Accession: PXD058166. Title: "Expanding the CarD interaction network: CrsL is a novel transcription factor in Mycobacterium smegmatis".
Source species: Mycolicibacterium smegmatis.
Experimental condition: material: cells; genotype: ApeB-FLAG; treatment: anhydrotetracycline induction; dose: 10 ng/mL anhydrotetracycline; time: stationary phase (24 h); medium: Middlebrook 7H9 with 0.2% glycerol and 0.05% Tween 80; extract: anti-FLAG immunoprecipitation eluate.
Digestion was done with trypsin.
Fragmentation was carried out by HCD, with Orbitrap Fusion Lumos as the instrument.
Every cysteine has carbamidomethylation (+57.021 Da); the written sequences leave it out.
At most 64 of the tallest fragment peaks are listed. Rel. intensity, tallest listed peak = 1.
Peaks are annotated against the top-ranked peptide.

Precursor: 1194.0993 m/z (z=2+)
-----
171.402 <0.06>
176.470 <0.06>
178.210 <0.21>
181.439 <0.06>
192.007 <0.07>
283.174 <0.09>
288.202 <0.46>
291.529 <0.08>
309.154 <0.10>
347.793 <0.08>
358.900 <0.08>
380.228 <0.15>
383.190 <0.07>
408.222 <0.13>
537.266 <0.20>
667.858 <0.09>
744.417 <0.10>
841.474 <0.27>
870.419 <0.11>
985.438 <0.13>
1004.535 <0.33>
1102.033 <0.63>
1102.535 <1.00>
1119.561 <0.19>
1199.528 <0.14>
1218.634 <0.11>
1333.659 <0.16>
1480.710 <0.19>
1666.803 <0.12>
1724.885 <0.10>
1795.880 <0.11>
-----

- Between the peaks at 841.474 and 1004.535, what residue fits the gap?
  The residue matching the gap of 163.061 is tyrosine (Y), residue mass 163.063.

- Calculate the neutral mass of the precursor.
  M = (m/z − 1.00728) × 2 = 2386.184 Da.

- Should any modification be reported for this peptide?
  No, nothing to report.

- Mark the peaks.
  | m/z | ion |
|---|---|
| 1102.535 | y9-NH3 |
| 1102.033 | y19 2+ |
| 288.202 | y2 |
| 1004.535 | y8 |
| 841.474 | y7 |
| 537.266 | int PGPGVE |
| 1119.561 | y9 |
| 1480.710 | y12 |
| 1333.659 | y11 |
| 408.222 | int PGPGV |
| 1666.803 | y13 |
| 1218.634 | y10 |
| 744.417 | y6 |
| 309.154 | int PGPG |
| 383.190 | int PGVE |

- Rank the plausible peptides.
    LAPGPGVEWFDVDYPEVIDLR, probability 0.99